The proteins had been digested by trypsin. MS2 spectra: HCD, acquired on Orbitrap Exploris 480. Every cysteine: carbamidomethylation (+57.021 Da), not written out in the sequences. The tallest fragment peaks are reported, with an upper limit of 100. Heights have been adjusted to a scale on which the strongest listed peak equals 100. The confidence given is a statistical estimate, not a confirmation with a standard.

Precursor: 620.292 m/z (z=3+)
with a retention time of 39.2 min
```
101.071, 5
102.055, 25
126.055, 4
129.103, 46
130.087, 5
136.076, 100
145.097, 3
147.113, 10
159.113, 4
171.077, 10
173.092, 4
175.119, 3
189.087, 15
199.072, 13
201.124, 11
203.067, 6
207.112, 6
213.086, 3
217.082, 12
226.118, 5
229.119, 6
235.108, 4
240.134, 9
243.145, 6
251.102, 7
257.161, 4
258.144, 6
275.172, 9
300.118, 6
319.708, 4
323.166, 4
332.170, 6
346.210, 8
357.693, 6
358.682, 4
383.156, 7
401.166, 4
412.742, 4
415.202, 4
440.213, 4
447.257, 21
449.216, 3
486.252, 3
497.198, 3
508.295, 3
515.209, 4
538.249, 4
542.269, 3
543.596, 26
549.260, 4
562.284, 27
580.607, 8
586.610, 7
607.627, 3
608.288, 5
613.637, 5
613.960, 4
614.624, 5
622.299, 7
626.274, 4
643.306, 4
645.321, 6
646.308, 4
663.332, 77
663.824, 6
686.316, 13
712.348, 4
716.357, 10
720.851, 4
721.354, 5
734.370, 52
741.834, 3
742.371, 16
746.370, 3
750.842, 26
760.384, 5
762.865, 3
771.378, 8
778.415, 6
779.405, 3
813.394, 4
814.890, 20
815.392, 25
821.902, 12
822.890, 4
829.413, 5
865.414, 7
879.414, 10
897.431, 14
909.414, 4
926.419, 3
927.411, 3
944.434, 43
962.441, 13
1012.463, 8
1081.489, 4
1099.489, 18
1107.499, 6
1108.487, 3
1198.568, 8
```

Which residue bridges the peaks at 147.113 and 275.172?
Spacing 128.059 -> glutamine (Q), residue mass 128.059.

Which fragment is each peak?
136.076 (immonium Y) | 663.332 (y6) | 734.370 (y7) | 129.103 (y1-H2O) | 944.434 (b9-H2O) | 562.284 (y5) | 102.055 (a1) | 447.257 (y4) | 1099.489 (y10) | 742.371 (b7-H2O) | 189.087 (a2) | 897.431 (y8) | 199.072 (b2-H2O) | 962.441 (b9) | 821.902 (y15(2+)) | 217.082 (b2) | 716.357 (y7-H2O) | 147.113 (y1) | 879.414 (y8-H2O) | 275.172 (y2) | 1198.568 (y11) | 771.378 (y14(2+)) | 1012.463 (y9) | 346.210 (y3) | 865.414 (y16(2+)) | 332.170 (y6(2+)) | 258.144 (y2-NH3) | 207.112 (int(YA-CO)) | 203.067 (int(SD)) | 300.118 (b3-H2O) | 1107.499 (b10-H2O) | 663.824 (y12(2+)) | 243.145 (int(NK)) | 645.321 (y6-H2O) | 760.384 (b7) | 130.087 (y1-NH3) | 101.071 (immonium Q) | 829.413 (b8-H2O) | 721.354 (y13(2+) iso1) | 614.624 (parent-NH3(3+)) | 358.682 (y7-H2O(2+)) | 712.348 (y13-NH3(2+)) | 813.394 (y15-NH3(2+)) | 235.108 (int(YA)) | 643.306 (b6-H2O) | 1081.489 (y10-H2O) | 173.092 (int(AT)) | 720.851 (y13(2+)) | 323.166 (y6-H2O(2+)) | 440.213 (y8-H2O(2+)) | 257.161 (y2-H2O) | 646.308 (y6-NH3) | 415.202 (b8-H2O(2+)) | 401.166 (b4-H2O) | 515.209 (b5-H2O) | 762.865 (y14-NH3(2+)) | 1108.487 (b10-NH3) | 145.097 (int(AT-CO)) | 449.216 (y8(2+))

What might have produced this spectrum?
1. ESTTNKVSDYATDTAQK: 99%

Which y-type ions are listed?
y1, y2, y3, y4, y5, y6, y7, y8, y9, y10, y11, y12, y13, y14, y15 and y16.

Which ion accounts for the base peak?
The ion immonium Y gives the peak at m/z 136.076; it corresponds to the immonium ion of tyrosine.